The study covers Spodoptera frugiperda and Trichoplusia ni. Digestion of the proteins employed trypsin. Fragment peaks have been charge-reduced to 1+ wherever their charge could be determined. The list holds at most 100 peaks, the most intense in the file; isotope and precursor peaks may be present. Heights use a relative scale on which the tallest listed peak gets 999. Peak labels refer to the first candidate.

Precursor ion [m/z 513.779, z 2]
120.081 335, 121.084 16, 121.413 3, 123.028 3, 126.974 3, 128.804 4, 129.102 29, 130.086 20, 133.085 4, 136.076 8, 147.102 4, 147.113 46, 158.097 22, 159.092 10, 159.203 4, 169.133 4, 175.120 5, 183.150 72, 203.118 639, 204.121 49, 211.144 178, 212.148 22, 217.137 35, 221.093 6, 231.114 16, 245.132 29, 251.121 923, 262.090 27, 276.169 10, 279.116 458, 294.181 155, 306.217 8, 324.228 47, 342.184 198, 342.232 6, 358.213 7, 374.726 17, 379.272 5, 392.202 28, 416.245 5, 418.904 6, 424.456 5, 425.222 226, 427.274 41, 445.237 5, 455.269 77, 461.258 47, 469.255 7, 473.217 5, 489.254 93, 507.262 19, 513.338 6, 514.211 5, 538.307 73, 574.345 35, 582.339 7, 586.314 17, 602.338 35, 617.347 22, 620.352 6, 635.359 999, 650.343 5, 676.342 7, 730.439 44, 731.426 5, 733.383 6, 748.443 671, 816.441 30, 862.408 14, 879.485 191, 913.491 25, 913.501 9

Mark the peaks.
147.113 y1 +K; 294.181 y2 +F; 425.222 y3 +M; 538.307 y4 +L; 635.359 y5 +P; 748.443 y6 +L; 374.726 y6(2+); 879.485 y7 +M; 279.116 b2 +FM; 392.202 b3 +L; 489.254 b4 +P; 602.338 b5 +L; 733.383 b6 +M; 129.102 y1-H2O; 130.086 y1-NH3; 276.169 y2-H2O; 251.121 a2; 461.258 a4; 574.345 a5; 183.150 int. LP-CO; 211.144 int. LP; 217.137 int. ML-CO; 245.132 int. ML; 324.228 int. LPL; 342.184 int. MLP; 455.269 int. MLPL; 120.081 Imm-F; 121.084 Imm-F 13C; 212.148 int. LP 13C

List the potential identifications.
FMLPLMFK
Conf.: 99%

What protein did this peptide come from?
Gem-associated protein 5-like (LOC113507272, A0A7E5WYK4, Trichoplusia ni), residues 908 to 915.

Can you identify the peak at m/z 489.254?
Peak m/z 489.254 -> b4: the first 4 residues (FMLP), charge 1+.

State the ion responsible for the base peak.
It is y5 at m/z 635.359: the last 5 residues (PLMFK), charge 1+.